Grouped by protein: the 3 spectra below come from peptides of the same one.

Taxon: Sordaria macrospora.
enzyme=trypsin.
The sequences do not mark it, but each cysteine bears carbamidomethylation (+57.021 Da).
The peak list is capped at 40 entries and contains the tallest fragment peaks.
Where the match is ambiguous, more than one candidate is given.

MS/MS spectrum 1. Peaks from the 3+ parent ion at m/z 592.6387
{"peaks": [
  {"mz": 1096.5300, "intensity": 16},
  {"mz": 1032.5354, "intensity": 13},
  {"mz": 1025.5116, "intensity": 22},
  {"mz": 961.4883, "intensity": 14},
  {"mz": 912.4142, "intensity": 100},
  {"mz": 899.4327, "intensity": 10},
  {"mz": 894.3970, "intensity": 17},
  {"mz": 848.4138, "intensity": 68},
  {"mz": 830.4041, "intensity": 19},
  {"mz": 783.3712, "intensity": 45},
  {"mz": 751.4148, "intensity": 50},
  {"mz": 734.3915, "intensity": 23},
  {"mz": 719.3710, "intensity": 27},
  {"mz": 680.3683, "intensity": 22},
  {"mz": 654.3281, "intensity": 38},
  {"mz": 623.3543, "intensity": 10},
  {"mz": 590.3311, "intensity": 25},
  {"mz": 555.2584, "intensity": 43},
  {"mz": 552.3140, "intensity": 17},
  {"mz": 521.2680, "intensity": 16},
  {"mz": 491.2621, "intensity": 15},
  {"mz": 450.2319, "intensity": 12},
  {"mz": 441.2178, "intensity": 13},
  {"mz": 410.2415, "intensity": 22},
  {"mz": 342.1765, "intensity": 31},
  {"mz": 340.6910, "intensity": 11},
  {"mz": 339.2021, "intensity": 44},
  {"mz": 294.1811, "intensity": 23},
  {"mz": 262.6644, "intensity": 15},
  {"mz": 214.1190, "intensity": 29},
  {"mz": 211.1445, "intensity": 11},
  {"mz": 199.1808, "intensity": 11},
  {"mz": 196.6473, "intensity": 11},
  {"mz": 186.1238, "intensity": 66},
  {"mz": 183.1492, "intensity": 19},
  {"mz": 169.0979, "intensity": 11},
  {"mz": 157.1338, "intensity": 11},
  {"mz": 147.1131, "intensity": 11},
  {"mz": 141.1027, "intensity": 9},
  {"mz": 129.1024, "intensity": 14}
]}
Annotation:
- y1, 147.1131
- y2, 294.1811
- y3, 441.2178
- y4, 555.2584
- y5, 654.3281
- y6, 783.3712
- y7, 912.4142
- y9, 1096.5300
- b2, 214.1190
- b3, 342.1765
- b5, 552.3140
- b6, 680.3683
- b7, 751.4148
- y1-H2O, 129.1024
- y4-CH4SO, 491.2621
- y5-CH4SO, 590.3311
- y6-CH4SO, 719.3710
- y7-CH4SO, 848.4138
- y7-H2O, 894.3970
- y9-CH4SO, 1032.5354
- b7-NH3, 734.3915
- a2, 186.1238
- int(PI-CO), 183.1492
- int(PI), 211.1445
- int(QPI), 339.2021
- int(PIQA), 410.2415
Leading candidate: NVQPIQAIEEVNM(ox)FK (confident, 99%)

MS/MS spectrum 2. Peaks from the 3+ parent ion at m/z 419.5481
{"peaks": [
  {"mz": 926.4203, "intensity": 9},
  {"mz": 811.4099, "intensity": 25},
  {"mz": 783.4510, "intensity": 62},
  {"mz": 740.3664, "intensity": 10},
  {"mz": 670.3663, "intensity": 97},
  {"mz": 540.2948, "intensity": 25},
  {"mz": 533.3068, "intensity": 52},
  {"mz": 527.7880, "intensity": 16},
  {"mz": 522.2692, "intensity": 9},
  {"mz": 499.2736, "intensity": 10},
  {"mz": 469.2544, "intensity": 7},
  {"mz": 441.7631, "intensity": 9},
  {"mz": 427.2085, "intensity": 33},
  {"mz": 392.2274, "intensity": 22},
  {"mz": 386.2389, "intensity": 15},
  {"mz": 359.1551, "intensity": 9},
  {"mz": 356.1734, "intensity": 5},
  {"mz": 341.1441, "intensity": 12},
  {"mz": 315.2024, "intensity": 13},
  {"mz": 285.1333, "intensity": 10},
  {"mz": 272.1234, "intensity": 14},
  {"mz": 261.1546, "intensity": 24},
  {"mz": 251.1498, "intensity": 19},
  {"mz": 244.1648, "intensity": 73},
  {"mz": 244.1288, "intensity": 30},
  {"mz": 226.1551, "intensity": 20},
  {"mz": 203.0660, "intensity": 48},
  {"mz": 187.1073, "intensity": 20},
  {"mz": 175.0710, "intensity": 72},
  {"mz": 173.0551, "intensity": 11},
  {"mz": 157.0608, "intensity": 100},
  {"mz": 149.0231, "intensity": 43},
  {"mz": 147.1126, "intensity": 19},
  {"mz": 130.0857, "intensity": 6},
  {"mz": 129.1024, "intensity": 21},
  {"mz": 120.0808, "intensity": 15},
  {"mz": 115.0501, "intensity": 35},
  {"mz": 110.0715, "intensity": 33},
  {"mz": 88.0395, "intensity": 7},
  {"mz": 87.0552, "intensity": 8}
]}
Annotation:
- y1, 147.1126
- y2, 244.1648
- y3, 315.2024
- y4, 386.2389
- y5, 533.3068
- y6, 670.3663
- y7, 783.4510
- y7^2+, 392.2274
- y8^2+, 441.7631
- y9^2+, 499.2736
- y10^2+, 527.7880
- b2, 203.0660
- y1-H2O, 129.1024
- y1-NH3, 130.0857
- y2-H2O, 226.1551
- a2, 175.0710
- int(DG), 173.0551
- int(IH), 251.1498
- int(GN(deam)V), 272.1234
- int(HF), 285.1333
- int(HFA), 356.1734
- int(HFAA), 427.2085
- int(IHFA), 469.2544
- Imm-D, 88.0395
- Imm-H, 110.0715
- Imm-F, 120.0808
Leading candidate: SDGN(deam)VIHFAAPK (confident, 98%)

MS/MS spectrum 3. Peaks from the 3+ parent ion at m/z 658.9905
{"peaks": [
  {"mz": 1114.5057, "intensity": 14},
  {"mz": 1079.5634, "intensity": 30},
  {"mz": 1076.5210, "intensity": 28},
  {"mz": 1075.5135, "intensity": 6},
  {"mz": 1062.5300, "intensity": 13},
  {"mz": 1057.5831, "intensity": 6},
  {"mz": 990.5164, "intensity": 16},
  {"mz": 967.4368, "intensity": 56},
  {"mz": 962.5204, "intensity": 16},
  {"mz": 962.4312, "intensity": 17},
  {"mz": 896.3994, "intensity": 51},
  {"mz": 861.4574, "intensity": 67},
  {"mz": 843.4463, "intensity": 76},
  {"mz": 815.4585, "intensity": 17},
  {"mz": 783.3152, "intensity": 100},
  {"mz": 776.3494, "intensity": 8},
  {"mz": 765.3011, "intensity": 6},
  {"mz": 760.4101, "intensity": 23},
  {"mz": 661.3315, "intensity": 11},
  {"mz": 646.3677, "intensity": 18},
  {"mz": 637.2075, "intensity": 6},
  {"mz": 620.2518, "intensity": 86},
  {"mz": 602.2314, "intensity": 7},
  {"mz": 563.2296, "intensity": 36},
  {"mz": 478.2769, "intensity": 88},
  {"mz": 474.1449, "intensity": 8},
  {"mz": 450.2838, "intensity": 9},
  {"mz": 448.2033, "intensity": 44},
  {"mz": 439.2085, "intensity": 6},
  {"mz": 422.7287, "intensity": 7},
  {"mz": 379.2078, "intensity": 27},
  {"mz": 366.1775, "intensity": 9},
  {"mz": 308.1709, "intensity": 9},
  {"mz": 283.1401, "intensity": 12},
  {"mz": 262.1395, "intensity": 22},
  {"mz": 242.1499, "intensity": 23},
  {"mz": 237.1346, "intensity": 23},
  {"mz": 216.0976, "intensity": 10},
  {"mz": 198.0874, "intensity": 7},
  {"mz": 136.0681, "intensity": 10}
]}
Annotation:
- y2, 262.1395
- y4, 448.2033
- y5, 563.2296
- y6, 620.2518
- y7, 783.3152
- y8, 896.3994
- y9, 967.4368
- y10, 1114.5057
- b2, 237.1346
- b3, 308.1709
- b4, 379.2078
- b5, 478.2769
- b7, 646.3677
- b8, 760.4101
- b9, 861.4574
- b11, 1079.5634
- y7-H2O, 765.3011
- b9-H2O, 843.4463
- b10-H2O, 990.5164
- b11-NH3, 1062.5300
- a5, 450.2838
- int(NT-H2O), 198.0874
- int(NT), 216.0976
- int(AAV), 242.1499
- int(PAN), 283.1401
Leading candidate: VHAAVPANTFAIYGN(deam)GEDK (confident, 98%)

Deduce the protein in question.
Nascent polypeptide-associated complex subunit beta (SMACR_02877, A0A8S8ZTW5).

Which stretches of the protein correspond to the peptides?
NVQPIQAIEEVNMFK (54-68), SDGNVIHFAAPK (69-80), VHAAVPANTFAIYGNGEDK (81-99).

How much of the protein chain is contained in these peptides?
They account for 46 of the protein's 156 residues (29%).